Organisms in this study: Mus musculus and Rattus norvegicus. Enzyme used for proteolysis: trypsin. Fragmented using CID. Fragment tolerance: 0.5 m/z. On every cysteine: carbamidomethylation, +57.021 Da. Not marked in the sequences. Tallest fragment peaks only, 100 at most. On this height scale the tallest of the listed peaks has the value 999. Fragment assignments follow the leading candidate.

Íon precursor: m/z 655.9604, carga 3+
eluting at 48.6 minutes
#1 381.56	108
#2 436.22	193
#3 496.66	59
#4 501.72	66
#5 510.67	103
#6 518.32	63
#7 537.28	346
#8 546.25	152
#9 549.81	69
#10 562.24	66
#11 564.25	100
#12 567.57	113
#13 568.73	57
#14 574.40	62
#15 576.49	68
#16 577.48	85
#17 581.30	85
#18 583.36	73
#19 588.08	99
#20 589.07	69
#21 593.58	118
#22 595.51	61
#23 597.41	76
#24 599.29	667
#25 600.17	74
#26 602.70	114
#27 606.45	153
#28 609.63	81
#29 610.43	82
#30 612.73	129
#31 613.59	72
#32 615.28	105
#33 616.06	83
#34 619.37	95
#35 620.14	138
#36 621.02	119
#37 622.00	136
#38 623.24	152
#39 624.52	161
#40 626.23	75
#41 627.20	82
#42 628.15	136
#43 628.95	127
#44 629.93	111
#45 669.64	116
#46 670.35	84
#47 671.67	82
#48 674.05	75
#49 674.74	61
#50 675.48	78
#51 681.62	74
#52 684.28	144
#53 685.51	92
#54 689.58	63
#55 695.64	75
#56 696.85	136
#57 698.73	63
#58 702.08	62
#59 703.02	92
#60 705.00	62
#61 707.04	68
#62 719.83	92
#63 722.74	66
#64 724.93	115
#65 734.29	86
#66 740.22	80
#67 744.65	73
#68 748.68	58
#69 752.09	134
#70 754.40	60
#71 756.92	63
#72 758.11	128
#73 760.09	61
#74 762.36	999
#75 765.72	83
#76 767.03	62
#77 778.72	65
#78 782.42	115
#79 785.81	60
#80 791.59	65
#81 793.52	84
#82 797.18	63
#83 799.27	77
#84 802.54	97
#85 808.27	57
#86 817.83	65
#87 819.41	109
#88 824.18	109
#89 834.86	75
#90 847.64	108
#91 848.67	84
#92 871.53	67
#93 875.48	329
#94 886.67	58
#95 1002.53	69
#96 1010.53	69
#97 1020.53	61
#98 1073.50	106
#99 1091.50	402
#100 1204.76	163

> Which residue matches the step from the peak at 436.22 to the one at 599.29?
The interval measures 163.07 and matches tyrosine (Y), residue mass 163.06.

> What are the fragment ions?
436.22 [y3] | 510.67 [b9^2+] | 537.28 [b10-H2O^2+] | 546.25 [b10^2+] | 574.40 [b5] | 581.30 [y4-H2O] | 599.29 [y4] | 600.17 [y4 isotope] | 684.28 [b12^2+] | 696.85 [y11^2+] | 762.36 [y5] | 875.48 [y6] | 1020.53 [b9] | 1073.50 [b10-H2O] | 1091.50 [b10]

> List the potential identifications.
MNSLQTEDTAIYYCTR - very strong

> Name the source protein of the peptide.
Ig-like domain-containing protein (A0ABK0LP92, Rattus norvegicus), residues 82 to 97; it is shared, with other genes numbering 7.